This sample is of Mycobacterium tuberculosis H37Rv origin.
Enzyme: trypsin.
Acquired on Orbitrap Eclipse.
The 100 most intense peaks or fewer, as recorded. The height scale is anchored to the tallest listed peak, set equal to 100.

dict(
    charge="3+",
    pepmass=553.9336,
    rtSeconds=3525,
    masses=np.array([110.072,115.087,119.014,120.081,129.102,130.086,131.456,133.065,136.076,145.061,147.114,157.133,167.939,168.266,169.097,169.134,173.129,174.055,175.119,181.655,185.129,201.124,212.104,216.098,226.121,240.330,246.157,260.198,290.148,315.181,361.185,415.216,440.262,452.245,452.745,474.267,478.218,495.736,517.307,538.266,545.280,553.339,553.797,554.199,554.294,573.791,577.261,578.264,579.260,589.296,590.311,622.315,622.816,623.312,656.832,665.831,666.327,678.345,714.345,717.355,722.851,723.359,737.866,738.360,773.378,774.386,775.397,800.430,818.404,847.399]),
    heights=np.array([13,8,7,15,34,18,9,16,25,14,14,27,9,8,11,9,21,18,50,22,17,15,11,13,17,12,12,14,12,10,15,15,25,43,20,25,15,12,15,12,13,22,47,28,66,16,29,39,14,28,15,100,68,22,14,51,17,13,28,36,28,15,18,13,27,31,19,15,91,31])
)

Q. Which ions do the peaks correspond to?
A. y1 175.119, y7++ 452.245, y9++ 538.266, y10++ 573.791, y11++ 622.315, y12++ 665.831, y13++ 722.851, b2 145.061, b3 216.098, y12-H2O++ 656.832, y13-NH3++ 714.345, internal-PAG 226.121, y7++ isotope 452.745, y11++ isotope 622.816, y11++ 2nd isotope 623.312, y12++ isotope 666.327, y13++ isotope 723.359

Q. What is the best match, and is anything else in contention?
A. SGANSPAGDSLADRWR (prob. 0.99)

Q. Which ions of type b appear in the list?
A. b2 and b3.